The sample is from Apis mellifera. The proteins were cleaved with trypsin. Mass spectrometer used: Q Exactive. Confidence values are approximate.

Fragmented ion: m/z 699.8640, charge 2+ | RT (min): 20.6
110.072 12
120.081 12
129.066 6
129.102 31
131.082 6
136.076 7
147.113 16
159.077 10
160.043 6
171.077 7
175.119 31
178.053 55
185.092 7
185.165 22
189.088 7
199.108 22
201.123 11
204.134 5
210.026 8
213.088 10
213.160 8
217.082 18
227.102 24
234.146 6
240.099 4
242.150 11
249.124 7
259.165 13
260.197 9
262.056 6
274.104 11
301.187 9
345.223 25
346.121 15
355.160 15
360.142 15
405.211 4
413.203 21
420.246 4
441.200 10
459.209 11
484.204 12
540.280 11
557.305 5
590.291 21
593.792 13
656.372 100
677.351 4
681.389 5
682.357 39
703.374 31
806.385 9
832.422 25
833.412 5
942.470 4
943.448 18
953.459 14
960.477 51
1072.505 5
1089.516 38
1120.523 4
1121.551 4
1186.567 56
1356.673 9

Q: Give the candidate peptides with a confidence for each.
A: VIPEQEINATER [0.99]

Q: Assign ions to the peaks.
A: y1+ (175.12); y3+ (405.21); y5+ (590.29); y6+ (703.37); y7+ (832.42); y8+ (960.48); y9+ (1089.52); y10+ (1186.57); y10++ (593.79); b2+ (213.16); y8-H2O+ (942.47); y8-NH3+ (943.45); a2+ (185.17); int(PEQ) (355.16); int(PEQE) (484.20)